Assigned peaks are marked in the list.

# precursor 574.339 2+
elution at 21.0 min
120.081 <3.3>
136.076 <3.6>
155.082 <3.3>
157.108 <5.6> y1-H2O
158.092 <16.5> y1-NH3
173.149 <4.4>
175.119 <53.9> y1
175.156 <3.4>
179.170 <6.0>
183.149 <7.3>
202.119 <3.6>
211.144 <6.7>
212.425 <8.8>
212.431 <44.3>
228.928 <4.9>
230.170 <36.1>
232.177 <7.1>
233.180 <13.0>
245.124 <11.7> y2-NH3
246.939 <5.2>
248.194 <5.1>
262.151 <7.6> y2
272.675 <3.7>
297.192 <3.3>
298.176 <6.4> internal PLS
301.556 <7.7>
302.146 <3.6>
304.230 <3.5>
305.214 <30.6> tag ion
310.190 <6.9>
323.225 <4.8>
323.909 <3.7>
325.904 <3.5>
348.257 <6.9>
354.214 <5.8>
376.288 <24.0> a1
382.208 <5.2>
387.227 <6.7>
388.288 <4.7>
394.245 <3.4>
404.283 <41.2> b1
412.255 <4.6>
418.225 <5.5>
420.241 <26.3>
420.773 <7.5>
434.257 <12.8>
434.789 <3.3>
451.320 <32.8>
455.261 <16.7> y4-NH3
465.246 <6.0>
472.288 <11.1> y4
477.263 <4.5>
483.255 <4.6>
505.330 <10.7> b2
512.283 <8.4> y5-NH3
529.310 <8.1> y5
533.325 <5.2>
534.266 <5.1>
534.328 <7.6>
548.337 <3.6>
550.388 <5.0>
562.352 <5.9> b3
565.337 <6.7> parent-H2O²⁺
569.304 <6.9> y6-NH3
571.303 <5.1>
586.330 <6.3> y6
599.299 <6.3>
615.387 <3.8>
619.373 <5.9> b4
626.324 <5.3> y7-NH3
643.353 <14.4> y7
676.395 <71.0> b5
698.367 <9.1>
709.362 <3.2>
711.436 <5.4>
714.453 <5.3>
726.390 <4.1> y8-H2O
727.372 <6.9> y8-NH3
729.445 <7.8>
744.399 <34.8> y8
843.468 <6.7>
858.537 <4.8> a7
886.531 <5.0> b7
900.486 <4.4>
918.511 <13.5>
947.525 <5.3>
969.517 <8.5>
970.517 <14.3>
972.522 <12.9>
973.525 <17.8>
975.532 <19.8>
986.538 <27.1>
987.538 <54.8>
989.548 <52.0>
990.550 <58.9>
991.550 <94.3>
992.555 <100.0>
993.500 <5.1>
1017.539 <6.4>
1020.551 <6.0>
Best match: [TMTpro]-VTGGGPLSR [0.99]
Elemental formula: C43[13C]7H87N13[15N]2O15
Calculated monoisotopic mass: 1146.6682 Da
Order taken from the database: P6-L7

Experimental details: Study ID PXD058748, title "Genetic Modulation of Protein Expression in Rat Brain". The sample was sourced from Rattus norvegicus. Conditions of this sample: material: whole brain. The sample was digested using trypsin. Fragmentation: HCD; instrument: Orbitrap Fusion.